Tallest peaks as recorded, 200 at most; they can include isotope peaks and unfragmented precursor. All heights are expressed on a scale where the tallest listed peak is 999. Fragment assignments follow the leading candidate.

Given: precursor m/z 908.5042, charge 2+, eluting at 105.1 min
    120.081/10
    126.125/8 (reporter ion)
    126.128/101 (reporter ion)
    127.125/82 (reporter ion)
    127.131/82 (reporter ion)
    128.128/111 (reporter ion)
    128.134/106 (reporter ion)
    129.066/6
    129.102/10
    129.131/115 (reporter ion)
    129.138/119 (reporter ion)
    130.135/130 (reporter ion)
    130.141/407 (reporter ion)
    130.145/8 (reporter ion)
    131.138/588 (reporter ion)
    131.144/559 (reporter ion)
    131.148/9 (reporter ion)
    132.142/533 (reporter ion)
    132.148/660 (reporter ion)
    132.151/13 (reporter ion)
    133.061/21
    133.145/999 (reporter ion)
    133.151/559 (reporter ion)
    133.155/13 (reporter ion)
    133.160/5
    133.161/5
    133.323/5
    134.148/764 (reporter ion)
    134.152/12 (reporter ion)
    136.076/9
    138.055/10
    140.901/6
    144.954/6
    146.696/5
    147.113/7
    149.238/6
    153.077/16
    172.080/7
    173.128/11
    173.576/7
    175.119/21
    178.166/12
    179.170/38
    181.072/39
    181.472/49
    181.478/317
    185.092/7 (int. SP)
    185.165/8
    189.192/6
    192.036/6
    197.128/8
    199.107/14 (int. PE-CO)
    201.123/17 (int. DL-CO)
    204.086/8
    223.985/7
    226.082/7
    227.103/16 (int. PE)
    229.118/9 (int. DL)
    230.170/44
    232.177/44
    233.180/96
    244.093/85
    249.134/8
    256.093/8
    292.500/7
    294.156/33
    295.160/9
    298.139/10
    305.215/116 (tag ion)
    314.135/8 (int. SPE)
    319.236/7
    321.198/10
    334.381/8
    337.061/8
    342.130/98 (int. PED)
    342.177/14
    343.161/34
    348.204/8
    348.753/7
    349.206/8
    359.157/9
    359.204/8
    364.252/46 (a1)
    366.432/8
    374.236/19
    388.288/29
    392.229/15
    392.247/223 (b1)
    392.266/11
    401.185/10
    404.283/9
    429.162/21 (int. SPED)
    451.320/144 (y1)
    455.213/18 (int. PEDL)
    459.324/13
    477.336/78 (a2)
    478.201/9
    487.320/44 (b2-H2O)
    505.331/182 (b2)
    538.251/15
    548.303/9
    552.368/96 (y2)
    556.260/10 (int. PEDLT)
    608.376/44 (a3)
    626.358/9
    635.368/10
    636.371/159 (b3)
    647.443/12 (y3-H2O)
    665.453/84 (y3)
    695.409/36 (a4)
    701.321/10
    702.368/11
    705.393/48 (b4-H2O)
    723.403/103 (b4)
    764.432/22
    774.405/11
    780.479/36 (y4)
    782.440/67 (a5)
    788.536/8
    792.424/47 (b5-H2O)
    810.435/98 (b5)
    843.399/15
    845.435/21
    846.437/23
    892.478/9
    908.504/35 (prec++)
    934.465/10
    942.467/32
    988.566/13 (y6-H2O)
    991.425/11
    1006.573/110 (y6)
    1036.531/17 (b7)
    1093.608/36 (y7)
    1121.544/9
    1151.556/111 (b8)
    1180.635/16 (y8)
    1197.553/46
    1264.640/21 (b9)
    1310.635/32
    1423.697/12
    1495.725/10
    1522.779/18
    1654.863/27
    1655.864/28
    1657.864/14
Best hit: (+304.21)-SLMSSPEDLTK(+304.21)
How sure: firm, 99%
Monoisotopic mass: 1814.9945 Da
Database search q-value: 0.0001
Measured neutral mass: 1814.994 Da
Residues the ladder does not order: P6-E7

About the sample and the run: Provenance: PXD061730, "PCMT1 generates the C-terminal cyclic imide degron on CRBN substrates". Organisms in this study: Homo sapiens and Mus musculus. The sample: run type: fraction series; material: hippocampus; tmt channels: wild type and Crbn knockout mice (4 each); fraction: 7. Proteins were subjected to digestion with trypsin. Instrument: Orbitrap Eclipse, HCD.